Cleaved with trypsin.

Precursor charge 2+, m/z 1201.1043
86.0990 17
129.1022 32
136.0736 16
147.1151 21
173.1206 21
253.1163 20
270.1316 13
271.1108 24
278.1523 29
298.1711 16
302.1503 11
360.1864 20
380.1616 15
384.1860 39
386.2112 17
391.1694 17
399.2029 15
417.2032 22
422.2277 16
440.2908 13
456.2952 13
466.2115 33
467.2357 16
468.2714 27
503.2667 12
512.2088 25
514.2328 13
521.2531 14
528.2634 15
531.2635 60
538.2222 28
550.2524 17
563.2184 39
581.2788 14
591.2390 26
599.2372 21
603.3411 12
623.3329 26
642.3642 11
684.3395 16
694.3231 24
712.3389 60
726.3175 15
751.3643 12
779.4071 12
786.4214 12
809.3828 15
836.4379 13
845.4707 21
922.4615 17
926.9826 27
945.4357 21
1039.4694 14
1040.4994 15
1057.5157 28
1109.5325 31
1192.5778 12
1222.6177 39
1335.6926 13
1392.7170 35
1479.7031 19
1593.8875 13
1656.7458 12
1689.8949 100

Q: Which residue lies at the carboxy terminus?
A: K, that is, lysine.

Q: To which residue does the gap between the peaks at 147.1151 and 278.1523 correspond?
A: The gap comes to 131.0372. The residue that fits is methionine (M), residue mass 131.0405.

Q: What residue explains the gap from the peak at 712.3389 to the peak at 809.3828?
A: The interval measures 97.0439 and matches proline (P), residue mass 97.0528.

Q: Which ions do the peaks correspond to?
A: y1 = 147.1151, y2 = 278.1523, y5 = 623.3329, y10 = 1109.5325, y11 = 1222.6177, y12 = 1335.6926, y13 = 1392.7170, y14 = 1479.7031, y16 = 1689.8949, y16++ = 845.4707, y17++ = 926.9826, y20++ = 1057.5157, b7 = 712.3389, b8 = 809.3828, b9 = 922.4615, y1-H2O = 129.1022, y16-H2O++ = 836.4379, b5-H2O = 384.1860, b6-H2O = 531.2635, b7-H2O = 694.3231, a7 = 684.3395, prec-NH3++ = 1192.5778, internal PIS = 298.1711, imm(L/I) = 86.0990, imm(Y) = 136.0736

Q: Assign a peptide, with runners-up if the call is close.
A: SLSGGFYPISGILANDSVMLTMK, 0.99

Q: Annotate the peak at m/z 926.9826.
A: m/z 926.9826 is identified as y17++, representing the last 17 residues (YPISGILANDSVMLTMK), charge 2+.

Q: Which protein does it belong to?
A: Ornithine aminotransferase, mitochondrial (410582, A0A7M7IW91), residues 343 to 365.

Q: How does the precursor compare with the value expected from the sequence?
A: The expected m/z is 1201.1107, making the error -5.4 ppm.